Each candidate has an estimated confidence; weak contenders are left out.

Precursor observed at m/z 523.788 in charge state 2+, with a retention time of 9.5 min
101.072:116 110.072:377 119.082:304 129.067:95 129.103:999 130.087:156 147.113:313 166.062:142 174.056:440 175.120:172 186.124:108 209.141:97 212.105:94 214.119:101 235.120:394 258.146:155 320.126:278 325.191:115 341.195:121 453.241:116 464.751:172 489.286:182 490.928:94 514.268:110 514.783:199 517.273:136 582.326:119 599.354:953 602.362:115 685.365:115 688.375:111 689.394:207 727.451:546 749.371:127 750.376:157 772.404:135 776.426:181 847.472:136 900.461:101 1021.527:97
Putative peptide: TW(+31.99)KPNLQK, probability 90%
Chemical formula: C47H75N13O14
Monoisotopic mass: 1045.5556 Da
Matched intensity: 50%
Bond coverage: 4 of 7
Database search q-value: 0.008
From protein: Large ribosomal subunit protein bL28 (rpmB, A0A8S0Y022)
Location: 28-35
Species: Acididesulfobacillus acetoxydans
Neutral mass: 1045.561 Da
Order not shown by the fragments: T1-W2, P4-L6
Explained peaks: y(1)-H2O = 129.103; y(5) = 599.354; y(6) = 727.451; y(1) = 147.113; b(2) = 320.126; precursor-H2O(2+) = 514.783; y(7)-NH3(2+) = 464.751; y(1)-NH3 = 130.087; y(2)-NH3 = 258.146; b(6) = 772.404; y(5)-NH3 = 582.326; immonium Q = 101.072; internal PNL = 325.191; b(7) = 900.461

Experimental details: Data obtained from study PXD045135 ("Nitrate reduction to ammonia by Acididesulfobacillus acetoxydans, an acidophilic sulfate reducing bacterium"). Species of origin: Acididesulfobacillus acetoxydans. Sample details: strain: DSM 29876; material: cells; medium: anoxic basal medium with glycerol and yeast extract; time: mid-exponential phase; treatment: nitrate as electron acceptor (20 mM nitrate). The protein sample was treated with trypsin for digestion. Fragmentation was carried out by HCD, with Orbitrap Exploris 480 as the instrument.